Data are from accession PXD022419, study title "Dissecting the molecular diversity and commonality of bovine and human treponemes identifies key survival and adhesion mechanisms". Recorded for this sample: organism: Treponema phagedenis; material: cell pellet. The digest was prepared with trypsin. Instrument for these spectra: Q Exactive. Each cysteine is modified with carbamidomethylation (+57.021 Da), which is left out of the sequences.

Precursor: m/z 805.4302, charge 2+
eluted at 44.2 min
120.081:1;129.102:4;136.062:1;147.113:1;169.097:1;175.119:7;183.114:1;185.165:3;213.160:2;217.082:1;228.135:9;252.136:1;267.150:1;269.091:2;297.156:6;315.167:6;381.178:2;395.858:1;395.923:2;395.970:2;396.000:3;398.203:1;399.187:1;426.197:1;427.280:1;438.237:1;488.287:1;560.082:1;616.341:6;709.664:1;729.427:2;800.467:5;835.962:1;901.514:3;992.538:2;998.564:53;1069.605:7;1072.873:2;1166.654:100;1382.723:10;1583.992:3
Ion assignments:
mz,ion
169.097,int(PA)
175.119,y1
217.082,int(SE)
228.135,b2
297.156,b3-H2O
315.167,b3
426.197,b4-H2O
438.237,int(PAPTA)
488.287,y4
616.341,y5
729.427,y6
800.467,y7
901.514,y8
998.564,y9
1069.605,y10
1166.654,y11
1382.723,y13
Suggested sequence: INSEPAPTAIQVVDR [confident, 99%]
Matched intensity: 84%
Bonds covered: 11 of 14
Observed mass: 1608.846 Da